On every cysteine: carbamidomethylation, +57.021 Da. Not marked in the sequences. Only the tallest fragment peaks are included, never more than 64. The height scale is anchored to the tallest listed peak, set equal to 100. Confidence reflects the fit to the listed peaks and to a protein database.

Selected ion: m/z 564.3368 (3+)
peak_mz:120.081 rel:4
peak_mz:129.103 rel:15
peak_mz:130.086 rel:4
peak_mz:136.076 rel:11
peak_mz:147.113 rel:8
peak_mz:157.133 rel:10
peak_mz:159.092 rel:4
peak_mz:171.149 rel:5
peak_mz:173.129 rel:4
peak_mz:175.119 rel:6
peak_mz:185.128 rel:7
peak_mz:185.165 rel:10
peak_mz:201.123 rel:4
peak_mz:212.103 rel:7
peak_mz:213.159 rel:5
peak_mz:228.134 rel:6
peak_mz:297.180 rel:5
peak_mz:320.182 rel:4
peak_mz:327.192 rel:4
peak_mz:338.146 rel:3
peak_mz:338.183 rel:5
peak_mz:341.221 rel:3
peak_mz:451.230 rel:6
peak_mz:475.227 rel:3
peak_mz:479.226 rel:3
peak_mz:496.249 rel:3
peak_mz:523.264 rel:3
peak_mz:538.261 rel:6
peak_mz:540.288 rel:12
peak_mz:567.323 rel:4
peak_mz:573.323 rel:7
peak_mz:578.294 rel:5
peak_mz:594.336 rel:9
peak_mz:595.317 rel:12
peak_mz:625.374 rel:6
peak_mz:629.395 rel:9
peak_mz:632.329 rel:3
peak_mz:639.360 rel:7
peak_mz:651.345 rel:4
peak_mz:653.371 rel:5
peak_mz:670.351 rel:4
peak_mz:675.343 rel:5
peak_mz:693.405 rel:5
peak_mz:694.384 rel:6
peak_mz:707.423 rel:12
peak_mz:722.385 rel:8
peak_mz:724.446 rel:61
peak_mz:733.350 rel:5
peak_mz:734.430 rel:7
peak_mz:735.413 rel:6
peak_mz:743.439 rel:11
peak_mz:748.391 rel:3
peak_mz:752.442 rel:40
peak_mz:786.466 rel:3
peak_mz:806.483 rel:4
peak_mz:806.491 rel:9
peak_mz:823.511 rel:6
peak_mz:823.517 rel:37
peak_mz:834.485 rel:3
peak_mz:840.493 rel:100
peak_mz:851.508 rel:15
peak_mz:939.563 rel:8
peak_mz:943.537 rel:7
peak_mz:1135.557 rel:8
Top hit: (+43.01)-RKPDLVVPNGLNVVK
Probability correct: 0.65
Lower-ranked matches: RK(+43.01)PDLVVPNGLNVVK, probability 0.05; other, probability 0.30
Observed mass: 1689.989 Da
Fragment assignments for the leading candidate: y1 (147.113) | y3 2+ (173.129) | y6 (629.395) | y7 (743.439) | y8 (840.493) | y9 (939.563) | b4 (540.288) | b5 (653.371) | b5 2+ (327.192) | b6 (752.442) | b7 (851.508) | y1-H2O (129.103) | y1-NH3 (130.086) | b4-NH3 (523.264) | b6-H2O (734.430) | b6-NH3 (735.413) | b7-NH3 (834.485) | a5 (625.374) | a6 (724.446) | a7 (823.517) | int PNGLN (496.249) | int PNGLNV (595.317)

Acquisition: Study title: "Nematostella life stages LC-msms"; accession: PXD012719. The sample comes from Nematostella vectensis. The digesting enzyme was trypsin. These spectra were measured on Q Exactive. Multiply charged fragments may be listed at their singly charged m/z, since the data were charge-deconvoluted.